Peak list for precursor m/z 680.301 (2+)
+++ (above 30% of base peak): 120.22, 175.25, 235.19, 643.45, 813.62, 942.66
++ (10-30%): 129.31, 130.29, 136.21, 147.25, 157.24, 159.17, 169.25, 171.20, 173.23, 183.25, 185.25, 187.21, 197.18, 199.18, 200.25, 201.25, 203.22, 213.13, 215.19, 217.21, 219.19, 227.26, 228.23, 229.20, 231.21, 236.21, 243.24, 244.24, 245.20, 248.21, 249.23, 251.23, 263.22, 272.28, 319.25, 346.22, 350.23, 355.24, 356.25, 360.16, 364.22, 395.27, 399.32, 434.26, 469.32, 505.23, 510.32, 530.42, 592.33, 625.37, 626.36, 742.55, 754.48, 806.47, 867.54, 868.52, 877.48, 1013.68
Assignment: DFTEEIDDFTK - high, 99%
Calculated monoisotopic mass: 1358.5878 Da; Explained intensity: 27%; Bonds covered: 8 of 10; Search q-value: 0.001; Measured neutral mass: 1358.587 Da; Order taken from the database: D1-F2, E5-I6
Fragment assignments: 120.22 = imm F, 147.25 = y1, 235.19 = a2, 248.21 = y2, 263.22 = b2, 346.22 = b3-H2O, 364.22 = b3, 395.27 = y3, 434.26 = y7 2+, 510.32 = y4, 625.37 = y5, 867.54 = y7

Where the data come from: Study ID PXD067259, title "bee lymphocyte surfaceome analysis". Organism: Apis mellifera. Sample conditions: material: hemocytes; extract: cell-surface tryptic shaving peptides. Digestion: trypsin. Fragmentation: HCD; instrument: Orbitrap Exploris 240. Fragment m/z values are accurate only to about 0.5.